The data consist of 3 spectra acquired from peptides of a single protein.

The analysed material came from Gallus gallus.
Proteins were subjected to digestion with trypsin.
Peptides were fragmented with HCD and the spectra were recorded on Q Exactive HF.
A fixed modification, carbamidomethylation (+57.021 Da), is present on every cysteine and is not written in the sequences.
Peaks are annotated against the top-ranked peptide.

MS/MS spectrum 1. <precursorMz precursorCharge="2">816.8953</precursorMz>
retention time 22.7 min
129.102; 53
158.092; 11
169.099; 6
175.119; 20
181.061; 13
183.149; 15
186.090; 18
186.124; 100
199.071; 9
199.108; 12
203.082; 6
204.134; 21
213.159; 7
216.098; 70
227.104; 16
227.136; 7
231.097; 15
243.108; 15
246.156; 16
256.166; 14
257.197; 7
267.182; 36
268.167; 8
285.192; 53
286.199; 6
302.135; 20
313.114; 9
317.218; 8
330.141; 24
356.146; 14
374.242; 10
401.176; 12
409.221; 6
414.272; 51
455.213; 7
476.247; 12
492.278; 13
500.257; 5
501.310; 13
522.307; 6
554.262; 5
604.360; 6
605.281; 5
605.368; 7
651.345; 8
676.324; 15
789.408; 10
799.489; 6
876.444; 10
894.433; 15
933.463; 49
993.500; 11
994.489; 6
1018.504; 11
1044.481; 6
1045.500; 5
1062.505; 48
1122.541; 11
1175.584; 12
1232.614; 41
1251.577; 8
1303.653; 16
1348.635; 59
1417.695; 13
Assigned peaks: 175.119 y1; 246.156 y2; 476.247 y4; 605.281 y5; 676.324 y6; 789.408 y7; 876.444 y8; 933.463 y9; 1062.505 y10; 1175.584 y11; 1232.614 y12; 1303.653 y13; 1417.695 y14; 216.098 b2; 330.141 b3; 401.176 b4; 158.092 y1-NH3; 1044.481 y10-H2O; 199.071 b2-NH3; 313.114 b3-NH3; 554.262 b6-NH3; 243.108 int NAG; 302.135 int AET
Rank 1: SQNAGLEGSLAETEAR, very high

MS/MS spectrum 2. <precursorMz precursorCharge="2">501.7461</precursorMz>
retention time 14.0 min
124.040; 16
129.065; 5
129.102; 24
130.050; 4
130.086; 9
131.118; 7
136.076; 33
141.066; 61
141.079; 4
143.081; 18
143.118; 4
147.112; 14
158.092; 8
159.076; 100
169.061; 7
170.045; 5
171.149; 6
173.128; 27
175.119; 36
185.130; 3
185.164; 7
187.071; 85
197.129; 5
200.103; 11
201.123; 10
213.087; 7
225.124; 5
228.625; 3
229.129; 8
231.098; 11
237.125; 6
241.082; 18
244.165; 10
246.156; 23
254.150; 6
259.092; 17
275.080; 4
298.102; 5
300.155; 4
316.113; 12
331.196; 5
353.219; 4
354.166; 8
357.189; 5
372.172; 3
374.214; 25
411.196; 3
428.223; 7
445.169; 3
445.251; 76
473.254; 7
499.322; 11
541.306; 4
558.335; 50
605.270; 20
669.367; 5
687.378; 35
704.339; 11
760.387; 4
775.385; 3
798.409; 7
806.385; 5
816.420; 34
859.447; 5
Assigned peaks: 175.119 y1; 246.156 y2; 374.214 y3; 445.251 y4; 558.335 y5; 687.378 y6; 816.420 y7; 187.071 b2; 316.113 b3; 158.092 y1-NH3; 229.129 y2-NH3; 357.189 y3-NH3; 428.223 y4-NH3; 541.306 y5-NH3; 669.367 y6-H2O; 798.409 y7-H2O; 169.061 b2-H2O; 298.102 b3-H2O; 159.076 a2; 185.130 int LA; 200.103 int AQ; 231.098 int EE-CO; 241.082 int EE-H2O; 259.092 int EE
Rank 1: GEEELAQAR, very high

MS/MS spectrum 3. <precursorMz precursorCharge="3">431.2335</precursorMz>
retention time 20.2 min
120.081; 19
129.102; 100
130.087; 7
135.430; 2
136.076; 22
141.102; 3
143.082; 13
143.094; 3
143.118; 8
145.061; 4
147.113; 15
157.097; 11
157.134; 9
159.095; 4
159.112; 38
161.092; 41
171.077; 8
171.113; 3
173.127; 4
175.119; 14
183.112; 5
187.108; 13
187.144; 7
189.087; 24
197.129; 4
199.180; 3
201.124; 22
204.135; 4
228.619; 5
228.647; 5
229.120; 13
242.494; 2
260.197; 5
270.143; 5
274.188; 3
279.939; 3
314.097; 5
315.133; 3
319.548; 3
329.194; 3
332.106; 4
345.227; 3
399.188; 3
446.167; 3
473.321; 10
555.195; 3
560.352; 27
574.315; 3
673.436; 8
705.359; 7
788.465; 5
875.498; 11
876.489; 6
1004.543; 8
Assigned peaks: 147.113 y1; 473.321 y4; 560.352 y5; 673.436 y6; 788.465 y7; 875.498 y8; 1004.543 y9; 189.087 b2; 129.102 y1-H2O; 130.087 y1-NH3; 171.077 b2-H2O; 270.143 b3-H2O; 399.188 b4-H2O; 161.092 a2
Rank 1: TSVESDISGLRK, very high

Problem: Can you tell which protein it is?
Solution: Keratin 18 (KRT18, A0A8V1A2T7).

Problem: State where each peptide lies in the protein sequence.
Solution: TSVESDISGLRK (177-188), SQNAGLEGSLAETEAR (316-331), GEEELAQAR (346-354).

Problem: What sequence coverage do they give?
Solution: Of 429 residues, they cover 37 (9%).